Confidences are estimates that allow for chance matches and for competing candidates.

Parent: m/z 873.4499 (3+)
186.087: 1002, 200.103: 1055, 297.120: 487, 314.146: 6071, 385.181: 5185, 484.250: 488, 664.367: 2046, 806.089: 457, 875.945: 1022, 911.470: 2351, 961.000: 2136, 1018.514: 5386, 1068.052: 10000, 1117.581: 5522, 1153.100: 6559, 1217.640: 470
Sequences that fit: {"NAQAVVDVASWQRPAVFDFLQEK": "strong"}
Modifications: none; Elemental formula: C119H180N32O35; Calculated monoisotopic mass: 2617.3289 Da; Mass error: -0.4 ppm; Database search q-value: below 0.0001; Protein: Phosphoribosylformylglycinamidine cyclo-ligase (purM, Q88MA9); Location: 265-287; Taxon: Pseudomonas putida
Annotated peaks:
186.087: 1002 (b2), 200.103: 1055 (AQ internal), 297.120: 487 (b3-NH3), 314.146: 6071 (b3), 385.181: 5185 (b4), 484.250: 488 (b5), 664.367: 2046 (y5), 806.089: 457 (?), 875.945: 1022 (y14^2), 911.470: 2351 (y15^2), 961.000: 2136 (y16^2), 1018.514: 5386 (y17^2), 1068.052: 10000 (y18^2), 1117.581: 5522 (y19^2), 1153.100: 6559 (y20^2), 1217.640: 470 (?)

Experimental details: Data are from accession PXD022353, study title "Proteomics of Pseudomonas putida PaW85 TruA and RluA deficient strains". Sample: Pseudomonas putida KT2440. Sample details: strain: PaW85 (KT2440 isogenic); material: whole cells; genotype: rluA deletion; medium: M9 glucose + casamino acids; time: mid-log phase. For digestion, trypsin was used. Which instrument? LTQ Orbitrap XL.